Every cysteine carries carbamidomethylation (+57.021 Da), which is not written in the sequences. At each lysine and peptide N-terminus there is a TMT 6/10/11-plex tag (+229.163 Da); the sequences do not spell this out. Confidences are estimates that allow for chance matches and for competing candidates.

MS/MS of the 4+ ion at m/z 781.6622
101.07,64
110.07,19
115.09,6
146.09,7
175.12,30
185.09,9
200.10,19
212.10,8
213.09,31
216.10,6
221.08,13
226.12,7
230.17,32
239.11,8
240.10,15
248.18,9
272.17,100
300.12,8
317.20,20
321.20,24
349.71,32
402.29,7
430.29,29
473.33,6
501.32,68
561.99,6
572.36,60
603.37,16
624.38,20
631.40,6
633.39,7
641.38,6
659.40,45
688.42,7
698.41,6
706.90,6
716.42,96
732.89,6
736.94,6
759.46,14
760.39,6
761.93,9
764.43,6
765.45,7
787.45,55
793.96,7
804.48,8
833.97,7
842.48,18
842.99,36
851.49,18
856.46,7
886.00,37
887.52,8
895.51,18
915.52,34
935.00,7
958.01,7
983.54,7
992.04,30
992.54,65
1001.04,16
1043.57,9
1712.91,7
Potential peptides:
#1 SLAASGAQQPDSPGGPQPPGQKRT[Phospho]PR: 99%
Mods: phosphorylation on T24
Chemical formula: C124[13C]8H218N39[15N]2O44P
Intensity explained: 78%
From protein: Intracellular hyaluronan-binding protein 4 (Habp4, Q9JKS5)
Protein positions: 97-122
Peak identities:
y2: 272.17
b6: 716.42
b3: 501.32
y17-H3PO4++ M+1: 992.54
Q immonium: 101.07
b4: 572.36
b7: 787.45
b5: 659.40
y15-H3PO4++: 886.00
y14-H3PO4++ M+1: 842.99
b8: 915.52
whole tag: 230.17
internal PD: 213.09
y1: 175.12
y17-H3PO4++: 992.04
b2: 430.29
y9-H3PO4++: 624.38
b1: 317.20
internal AQ: 200.10
y14-H3PO4++: 842.48
a7: 759.46
b9: 1043.57
internal SP: 185.09
internal PGG: 212.10
a8: 887.52
internal PDS: 300.12
internal QP: 226.12
y12-H3PO4++: 765.45
a2: 402.29
y15++: 935.00
a6: 688.42
y13-H3PO4++: 793.96
y11-H3PO4++: 736.94
b6-H2O: 698.41
a5: 631.40
b5-H2O: 641.38
a3: 473.33
internal ASG: 216.10

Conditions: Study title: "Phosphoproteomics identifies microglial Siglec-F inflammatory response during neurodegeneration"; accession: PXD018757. Species of origin: Mus musculus. Sample details: method: TMT labelled, phosphopeptide enrichment, LC-MS/MS. Enzyme used for proteolysis: trypsin. Fragmented using HCD.